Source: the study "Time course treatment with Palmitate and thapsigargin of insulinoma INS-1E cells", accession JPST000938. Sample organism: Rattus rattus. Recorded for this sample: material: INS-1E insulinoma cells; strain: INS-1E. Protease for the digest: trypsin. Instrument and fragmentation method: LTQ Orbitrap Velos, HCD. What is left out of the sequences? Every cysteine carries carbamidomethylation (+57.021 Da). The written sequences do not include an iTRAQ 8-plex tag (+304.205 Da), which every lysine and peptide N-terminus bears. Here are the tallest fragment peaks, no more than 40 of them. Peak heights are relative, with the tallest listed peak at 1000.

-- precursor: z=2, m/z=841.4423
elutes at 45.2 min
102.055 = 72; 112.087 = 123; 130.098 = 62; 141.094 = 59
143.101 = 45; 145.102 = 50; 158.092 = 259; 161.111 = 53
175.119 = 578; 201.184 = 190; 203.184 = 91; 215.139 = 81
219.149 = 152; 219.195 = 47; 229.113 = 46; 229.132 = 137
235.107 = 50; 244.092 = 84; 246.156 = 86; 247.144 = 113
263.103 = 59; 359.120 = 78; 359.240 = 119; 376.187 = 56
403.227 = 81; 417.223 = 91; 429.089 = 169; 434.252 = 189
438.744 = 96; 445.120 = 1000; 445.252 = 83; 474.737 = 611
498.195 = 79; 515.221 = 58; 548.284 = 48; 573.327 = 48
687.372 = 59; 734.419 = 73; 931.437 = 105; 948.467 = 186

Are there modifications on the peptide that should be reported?
No, none to report.

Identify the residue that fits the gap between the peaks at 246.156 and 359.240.
The two peaks differ by 113.084; this matches leucine or isoleucine (L/I), residue mass 113.084.

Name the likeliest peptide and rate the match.
ERNEDFVEIAR
Confidence: near certain, 99%
Alternative assignments: none close

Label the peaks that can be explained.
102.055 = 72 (immonium E); 112.087 = 123 (immonium R-NH3); 130.098 = 62 (?); 141.094 = 59 (?)
143.101 = 45 (?); 145.102 = 50 (?); 158.092 = 259 (y1-NH3); 161.111 = 53 (?)
175.119 = 578 (y1); 201.184 = 190 (?); 203.184 = 91 (?); 215.139 = 81 (?)
219.149 = 152 (internal FV-CO); 219.195 = 47 (?); 229.113 = 46 (?); 229.132 = 137 (y2-NH3)
235.107 = 50 (internal DF-CO); 244.092 = 84 (internal NE); 246.156 = 86 (y2); 247.144 = 113 (internal FV)
263.103 = 59 (internal DF); 359.120 = 78 (internal NED); 359.240 = 119 (y3); 376.187 = 56 (internal FVE)
403.227 = 81 (?); 417.223 = 91 (?); 429.089 = 169 (?); 434.252 = 189 (b1)
438.744 = 96 (?); 445.120 = 1000 (?); 445.252 = 83 (?); 474.737 = 611 (b5²⁺)
498.195 = 79 (?); 515.221 = 58 (internal RNED); 548.284 = 48 (?); 573.327 = 48 (b2-NH3)
687.372 = 59 (b3-NH3); 734.419 = 73 (y6); 931.437 = 105 (b5-NH3); 948.467 = 186 (b5)

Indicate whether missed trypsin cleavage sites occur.
The number of missed sites is 1: after R2.

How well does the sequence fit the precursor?
m/z (calc) = 841.4442; error = -2.2 ppm.

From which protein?
Synaptojanin-1 (Synj1, Q62910, Rattus norvegicus), residues 699 to 709.

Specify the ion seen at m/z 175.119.
The ion y1 accounts for m/z 175.119: the last residue (R), charge 1+.